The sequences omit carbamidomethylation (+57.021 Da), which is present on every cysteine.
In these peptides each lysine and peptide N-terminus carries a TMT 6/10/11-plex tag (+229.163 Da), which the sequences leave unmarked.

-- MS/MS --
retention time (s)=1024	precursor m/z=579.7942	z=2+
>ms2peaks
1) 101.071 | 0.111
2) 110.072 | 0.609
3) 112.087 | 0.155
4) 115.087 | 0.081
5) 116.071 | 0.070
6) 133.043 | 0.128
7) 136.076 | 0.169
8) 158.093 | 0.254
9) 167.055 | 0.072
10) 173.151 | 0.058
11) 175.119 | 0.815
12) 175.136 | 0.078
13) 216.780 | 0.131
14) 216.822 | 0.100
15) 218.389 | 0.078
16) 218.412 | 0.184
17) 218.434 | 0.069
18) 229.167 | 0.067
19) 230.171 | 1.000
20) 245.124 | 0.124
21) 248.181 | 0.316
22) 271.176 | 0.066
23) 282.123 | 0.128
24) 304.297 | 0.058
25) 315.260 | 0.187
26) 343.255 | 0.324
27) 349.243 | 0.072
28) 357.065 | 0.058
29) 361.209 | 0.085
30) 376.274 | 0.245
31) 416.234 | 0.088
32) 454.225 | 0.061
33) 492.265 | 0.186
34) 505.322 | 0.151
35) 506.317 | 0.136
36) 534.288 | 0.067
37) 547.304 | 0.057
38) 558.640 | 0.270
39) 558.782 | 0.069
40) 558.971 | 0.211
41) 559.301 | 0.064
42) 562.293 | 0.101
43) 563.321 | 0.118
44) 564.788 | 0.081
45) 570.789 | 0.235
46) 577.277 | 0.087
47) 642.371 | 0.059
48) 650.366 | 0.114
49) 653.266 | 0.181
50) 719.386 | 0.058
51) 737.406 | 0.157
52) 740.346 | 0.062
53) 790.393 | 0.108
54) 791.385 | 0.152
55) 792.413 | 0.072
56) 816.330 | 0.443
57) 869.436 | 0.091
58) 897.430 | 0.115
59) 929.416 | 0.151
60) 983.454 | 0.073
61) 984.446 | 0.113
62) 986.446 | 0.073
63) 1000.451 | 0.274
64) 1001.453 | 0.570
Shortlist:
  LYGSSCSR	99%
PTMs: only the fixed ones; Mass error: +3.1 ppm; Bond coverage: 6 of 7; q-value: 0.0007; Measured neutral mass: 1157.574 Da; Residues the ladder does not order: G3-S4
Fragment ions: immonium R-NH3 112.087, immonium C(cam) 133.043, immonium Y 136.076, y1-NH3 158.093, y1 175.119, intact tag 230.171, y2-NH3 245.124, a1 315.260, b1 343.255, b2 506.317, precursor-H2O++ 570.789, b4 650.366, y6 653.266, b5-H2O 719.386, b5 737.406, y7 816.330, a6 869.436, b6 897.430, b7 984.446

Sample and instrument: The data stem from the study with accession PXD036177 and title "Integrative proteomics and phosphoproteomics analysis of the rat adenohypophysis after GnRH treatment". The sample is from Rattus norvegicus. Protease used: trypsin. Recorded with HCD fragmentation (instrument: Q Exactive HF).